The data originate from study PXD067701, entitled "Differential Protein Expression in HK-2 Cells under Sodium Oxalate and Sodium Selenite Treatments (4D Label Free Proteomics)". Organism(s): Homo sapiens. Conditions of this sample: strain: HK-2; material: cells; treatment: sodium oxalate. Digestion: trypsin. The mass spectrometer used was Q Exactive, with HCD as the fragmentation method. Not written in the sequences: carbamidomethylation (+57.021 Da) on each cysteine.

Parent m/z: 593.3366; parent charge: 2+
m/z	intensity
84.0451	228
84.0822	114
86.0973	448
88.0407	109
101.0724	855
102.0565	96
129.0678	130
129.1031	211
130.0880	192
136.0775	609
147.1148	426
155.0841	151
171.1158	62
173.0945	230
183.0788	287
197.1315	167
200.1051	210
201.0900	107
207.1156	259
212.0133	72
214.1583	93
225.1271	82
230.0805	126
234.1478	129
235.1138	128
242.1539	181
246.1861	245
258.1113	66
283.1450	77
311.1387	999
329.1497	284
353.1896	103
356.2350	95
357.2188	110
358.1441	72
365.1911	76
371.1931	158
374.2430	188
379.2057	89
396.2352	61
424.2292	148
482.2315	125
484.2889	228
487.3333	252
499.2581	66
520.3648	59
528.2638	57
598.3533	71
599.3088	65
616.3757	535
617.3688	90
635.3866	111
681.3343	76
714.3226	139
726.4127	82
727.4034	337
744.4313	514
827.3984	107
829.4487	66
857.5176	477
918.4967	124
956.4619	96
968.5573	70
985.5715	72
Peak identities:
* 311.1387 = b3-18
* 101.0724 = Q immonium
* 616.3757 = y5
* 744.4313 = y6
* 857.5176 = y7
* 86.0973 = L/I immonium
* 147.1148 = y1
* 727.4034 = y6-17
* 183.0788 = b2-18
* 329.1497 = b3
* 487.3333 = y4
* 246.1861 = y2
* 173.0945 = a2
* 484.2889 = y8-18^2+
* 84.0451 = E-18 immonium
* 129.1031 = y1-18
* 200.1051 = int(AQ)
* 130.0880 = y1-17
* 374.2430 = y3
* 242.1539 = int(QL)
* 424.2292 = b4-18
* 84.0822 = K-17 immonium
* 357.2188 = y3-17
* 201.0900 = b2
* 102.0565 = a1
* 356.2350 = y3-18
* 214.1583 = int(QL-28)
* 726.4127 = y6-18
* 681.3343 = b6-18
* 985.5715 = y8
* 598.3533 = y5-18
* 968.5573 = y8-17
* 499.2581 = int(QLQE)
* 258.1113 = int(QE)
Sequences that fit:
  EAQLQELQVK [0.99]
Mods: none; Chemical formula: C51H88N14O18; Theoretical neutral mass: 1184.6401 Da; Precursor error: +15.6 ppm; Intensity explained: 70%; Bond coverage: 8 of 9; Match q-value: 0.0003; From protein: Myosin-9 (MYH9, P35579); Precursor neutral mass: 1184.659 Da; Termini: one end was not made by the enzyme; Residues the ladder does not order: E1-A2